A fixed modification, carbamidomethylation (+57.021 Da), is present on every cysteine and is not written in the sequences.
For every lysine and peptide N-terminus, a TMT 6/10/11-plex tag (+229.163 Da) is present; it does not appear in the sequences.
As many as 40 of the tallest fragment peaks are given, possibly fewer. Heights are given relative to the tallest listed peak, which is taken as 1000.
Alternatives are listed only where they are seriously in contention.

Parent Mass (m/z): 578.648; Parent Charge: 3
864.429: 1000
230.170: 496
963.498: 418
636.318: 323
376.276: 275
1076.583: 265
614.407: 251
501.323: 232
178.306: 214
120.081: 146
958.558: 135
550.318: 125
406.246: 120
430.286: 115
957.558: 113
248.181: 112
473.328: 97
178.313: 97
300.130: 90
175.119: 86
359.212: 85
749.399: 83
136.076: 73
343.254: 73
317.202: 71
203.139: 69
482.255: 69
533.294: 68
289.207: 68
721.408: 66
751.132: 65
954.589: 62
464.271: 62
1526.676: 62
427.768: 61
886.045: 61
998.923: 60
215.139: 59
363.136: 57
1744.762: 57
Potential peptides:
1. EYGGLDVLVNNAGIA (confidence 0.99)
PTMs: only the fixed ones
Molecular formula: C74[13C]4H125N18[15N]O25
Calculated mass: 1732.9199 Da
Matched intensity: 49%
Bond coverage: 7 of 14
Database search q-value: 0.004
Taxon: Mus musculus
Precursor neutral mass: 1732.922 Da
Termini: one end was not made by the enzyme
Order not fixed by the main ion series: Y2-G4, V9-G13, I14-A15
Fragment annotation: 136.076 [Y immonium] | 203.139 [y2] | 230.170 [tag ion] | 300.130 [internal-NNA] | 359.212 [b1] | 636.318 [b4] | 721.408 [a5] | 749.399 [b5] | 864.429 [b6] | 963.498 [b7] | 1076.583 [b8]

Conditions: The biological source of the sample is Mus musculus. The sample: material: jejunal tissue. Protease: trypsin. MS/MS on Orbitrap Fusion Lumos, fragmentation by HCD.